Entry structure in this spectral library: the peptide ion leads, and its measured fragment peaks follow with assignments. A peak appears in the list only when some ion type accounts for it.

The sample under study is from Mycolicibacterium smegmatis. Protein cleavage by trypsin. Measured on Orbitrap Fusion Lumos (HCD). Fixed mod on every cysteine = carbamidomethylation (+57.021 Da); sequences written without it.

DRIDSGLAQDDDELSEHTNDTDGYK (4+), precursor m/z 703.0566
(200.102 116) (internal-AQ)
(245.075 44) (internal-DE)
(315.129 50) (internal-AQD)
(360.102 72) (internal-DDE)
(367.196 154) (y3+)
(370.187 56) (b7-H2O++)
(405.707 43) (b8-H2O++)
(475.130 63) (internal-DDDE)
(482.224 46) (y4+)
(500.245 67) (b4+)
(583.272 122) (y5+)
(644.298 771) (b6+)
(690.306 91) (y12++)
(690.808 119) (y12++ M+1)
(729.386 276) (a7+)
(754.826 117) (y13++)
(757.381 1000) (b7+)
(800.423 129) (a8+)
(812.339 244) (y7+)
(828.416 319) (b8+)
(869.853 239) (y15++)
(913.385 195) (y8+)
(927.366 517) (y16++)
(982.882 377) (y17-NH3++)
(1026.915 150) (y18++)
(1050.443 89) (y9+)
(1179.485 49) (y10+)
(1266.517 173) (y11+)
Confidence in the match: 99%

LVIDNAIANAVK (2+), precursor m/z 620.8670
(129.102 227) (y1-H2O+)
(147.112 186) (y1+)
(185.164 1000) (a2+)
(213.159 679) (b2+)
(229.117 97) (internal-ID)
(431.260 131) (y4+)
(502.297 303) (y5+)
(615.383 120) (y6+)
(686.415 113) (y7+)
(800.461 236) (y8+)
(915.485 454) (y9+)
(1028.569 603) (y10+)
Confidence in the match: 99%